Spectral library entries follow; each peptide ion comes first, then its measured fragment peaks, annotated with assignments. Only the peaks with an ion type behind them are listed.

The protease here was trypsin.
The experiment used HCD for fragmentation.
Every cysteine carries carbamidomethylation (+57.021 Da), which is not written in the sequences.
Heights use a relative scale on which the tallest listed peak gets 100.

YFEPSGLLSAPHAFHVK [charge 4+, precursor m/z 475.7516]
136.076 62 Y immonium
147.113 26 y1
159.077 12 int SA
183.113 18 int LS-H2O
201.124 15 int LS
224.103 13 int PSG-H2O
235.119 34 int PH
242.114 18 int PSG
246.181 14 y2
277.119 14 int FE
283.145 51 a2
311.139 28 b2
356.171 18 int HAF
361.197 16 y6-NH3²⁺
369.707 34 y6²⁺
374.173 11 int FEP
383.240 14 y3
418.233 100 y7²⁺
440.180 20 b3
453.753 15 y8²⁺
497.267 45 y9²⁺
530.311 17 y4
553.810 35 y10²⁺
590.284 18 int PHAFH
601.347 39 y5
681.289 25 b6
689.349 16 int PHAFHV
738.406 27 y6
835.458 47 y7
993.523 15 y9
Probability correct: 99%